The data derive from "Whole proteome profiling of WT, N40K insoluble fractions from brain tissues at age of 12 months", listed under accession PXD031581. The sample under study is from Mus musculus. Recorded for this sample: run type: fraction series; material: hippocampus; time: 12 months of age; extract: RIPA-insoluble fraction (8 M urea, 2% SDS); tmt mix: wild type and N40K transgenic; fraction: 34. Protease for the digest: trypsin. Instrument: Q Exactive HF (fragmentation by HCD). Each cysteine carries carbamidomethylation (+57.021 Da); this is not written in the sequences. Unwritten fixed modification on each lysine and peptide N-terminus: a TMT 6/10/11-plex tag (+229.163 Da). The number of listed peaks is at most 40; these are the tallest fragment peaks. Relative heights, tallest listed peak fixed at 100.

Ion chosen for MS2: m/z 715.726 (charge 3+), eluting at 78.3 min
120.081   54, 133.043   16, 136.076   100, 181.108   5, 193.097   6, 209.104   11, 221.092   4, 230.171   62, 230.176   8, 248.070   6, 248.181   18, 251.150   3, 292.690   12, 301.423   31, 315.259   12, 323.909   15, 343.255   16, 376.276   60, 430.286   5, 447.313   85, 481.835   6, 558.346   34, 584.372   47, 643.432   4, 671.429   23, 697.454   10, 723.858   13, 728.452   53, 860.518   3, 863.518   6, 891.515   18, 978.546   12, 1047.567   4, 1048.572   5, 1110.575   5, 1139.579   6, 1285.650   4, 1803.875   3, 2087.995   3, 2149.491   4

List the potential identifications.
ISQLGYSCFYIHAK
Confidence: very high

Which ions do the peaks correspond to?
120.081 → imm F
133.043 → imm C(cam)
136.076 → imm Y
181.108 → int HA-28
193.097 → int GY-28
209.104 → int HA
221.092 → int GY
230.171 → tag ion
248.070 → int SC
251.150 → int IH
292.690 → y3(2+)
315.259 → a1
343.255 → b1
376.276 → y1
430.286 → b2
447.313 → y2
558.346 → b3
584.372 → y3
643.432 → a4
671.429 → b4
697.454 → y4
728.452 → b5
860.518 → y5
863.518 → a6
891.515 → b6
978.546 → b7
1285.650 → b9

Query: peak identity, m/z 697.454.
m/z 697.454, ion y4, the last 4 residues (IHAK), charge 1+.